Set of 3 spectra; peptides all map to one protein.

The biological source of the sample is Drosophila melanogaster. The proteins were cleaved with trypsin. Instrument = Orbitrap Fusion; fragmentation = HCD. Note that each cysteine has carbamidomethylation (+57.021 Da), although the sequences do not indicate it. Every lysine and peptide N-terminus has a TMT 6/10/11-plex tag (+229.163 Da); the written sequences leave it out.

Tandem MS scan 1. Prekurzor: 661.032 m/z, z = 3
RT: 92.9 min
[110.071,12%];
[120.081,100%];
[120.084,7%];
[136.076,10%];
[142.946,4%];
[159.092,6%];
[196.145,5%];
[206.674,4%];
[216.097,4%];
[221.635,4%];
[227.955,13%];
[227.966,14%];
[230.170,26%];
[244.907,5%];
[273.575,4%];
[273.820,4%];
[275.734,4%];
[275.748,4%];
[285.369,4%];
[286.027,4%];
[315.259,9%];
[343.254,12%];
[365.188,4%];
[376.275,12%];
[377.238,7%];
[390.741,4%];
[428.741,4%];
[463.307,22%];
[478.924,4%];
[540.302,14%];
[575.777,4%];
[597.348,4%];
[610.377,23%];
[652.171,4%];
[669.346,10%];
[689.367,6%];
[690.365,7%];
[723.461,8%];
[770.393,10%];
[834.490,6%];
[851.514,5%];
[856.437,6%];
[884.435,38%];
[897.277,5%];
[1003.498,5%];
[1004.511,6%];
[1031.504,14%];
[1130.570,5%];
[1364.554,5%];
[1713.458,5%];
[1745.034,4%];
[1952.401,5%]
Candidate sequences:
- FYETNFVQIFSK: very strong
Fragment annotation:
- 120.081: Imm-F
- 884.435: b5
- 230.170: whole tag
- 610.377: y3
- 463.307: y2
- 1031.504: b6
- 540.302: b2
- 376.275: y1
- 669.346: b3
- 770.393: b4
- 136.076: Imm-Y
- 723.461: y4
- 377.238: b1
- 856.437: a5
- 834.490: y5-NH3
- 851.514: y5
- 1130.570: b7
- 216.097: internal TN
- 597.348: y8-H2O²⁺

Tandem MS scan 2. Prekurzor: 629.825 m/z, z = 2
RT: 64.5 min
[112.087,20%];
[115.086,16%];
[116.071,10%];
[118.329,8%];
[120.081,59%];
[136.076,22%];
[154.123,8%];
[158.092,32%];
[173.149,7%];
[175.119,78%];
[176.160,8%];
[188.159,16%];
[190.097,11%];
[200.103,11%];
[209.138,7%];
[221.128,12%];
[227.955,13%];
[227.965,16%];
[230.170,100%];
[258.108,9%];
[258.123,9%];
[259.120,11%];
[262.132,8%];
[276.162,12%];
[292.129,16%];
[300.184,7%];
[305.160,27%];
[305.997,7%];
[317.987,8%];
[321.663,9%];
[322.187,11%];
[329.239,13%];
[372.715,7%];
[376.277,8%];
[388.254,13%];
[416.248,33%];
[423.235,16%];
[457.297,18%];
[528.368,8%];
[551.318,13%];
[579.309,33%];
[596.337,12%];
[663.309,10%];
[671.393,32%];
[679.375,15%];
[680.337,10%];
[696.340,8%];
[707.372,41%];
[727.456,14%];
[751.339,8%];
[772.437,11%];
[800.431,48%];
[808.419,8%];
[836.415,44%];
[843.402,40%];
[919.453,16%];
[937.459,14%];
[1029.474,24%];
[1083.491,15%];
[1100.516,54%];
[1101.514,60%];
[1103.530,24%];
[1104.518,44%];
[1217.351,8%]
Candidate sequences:
- WYQETFR: very strong
Fragment annotation:
- 230.170: whole tag
- 175.119: y1
- 120.081: Imm-F
- 836.415: b4
- 707.372: b3
- 843.402: y6
- 416.248: b1
- 579.309: b2
- 158.092: y1-NH3
- 305.160: y2-NH3
- 136.076: Imm-Y
- 112.087: Imm-R-NH3
- 919.453: b5-H2O
- 423.235: y3
- 292.129: internal YQ
- 679.375: a3
- 937.459: b5
- 388.254: a1
- 551.318: a2
- 322.187: y2
- 663.309: y5-NH3
- 680.337: y5
- 258.108: internal QE
- 808.419: a4

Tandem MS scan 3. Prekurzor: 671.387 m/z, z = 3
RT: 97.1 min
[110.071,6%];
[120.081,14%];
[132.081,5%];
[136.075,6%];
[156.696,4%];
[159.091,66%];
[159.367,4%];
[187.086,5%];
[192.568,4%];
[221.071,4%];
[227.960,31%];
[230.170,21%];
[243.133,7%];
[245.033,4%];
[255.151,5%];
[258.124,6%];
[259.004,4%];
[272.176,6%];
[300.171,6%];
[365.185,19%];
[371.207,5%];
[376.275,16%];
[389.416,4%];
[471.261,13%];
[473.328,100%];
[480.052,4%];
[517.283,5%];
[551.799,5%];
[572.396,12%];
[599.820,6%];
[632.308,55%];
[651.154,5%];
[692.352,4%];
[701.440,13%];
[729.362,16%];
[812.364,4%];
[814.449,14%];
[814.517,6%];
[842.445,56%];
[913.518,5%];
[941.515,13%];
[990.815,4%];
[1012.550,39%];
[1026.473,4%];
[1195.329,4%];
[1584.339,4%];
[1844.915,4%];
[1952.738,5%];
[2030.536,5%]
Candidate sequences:
- GETDPLVAWLEVPK: very strong
Fragment annotation:
- 473.328: y2
- 159.091: Imm-W
- 842.445: b6
- 632.308: b4
- 1012.550: b8
- 230.170: whole tag
- 376.275: y1
- 729.362: b5
- 814.449: a6
- 941.515: b7
- 701.440: y4
- 572.396: y3
- 243.133: internal LE
- 272.176: internal WL-CO
- 300.171: internal WL
- 258.124: internal AW
- 814.517: y5
- 913.518: a7
- 517.283: b3
- 371.207: internal AWL

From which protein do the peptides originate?
Polyprenal reductase (CG7840, Q9VLP9).

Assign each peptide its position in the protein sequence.
GETDPLVAWLEVPK (66-79), FYETNFVQIFSK (152-163), WYQETFR (306-312).

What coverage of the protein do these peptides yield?
33 out of 326 residues (10%).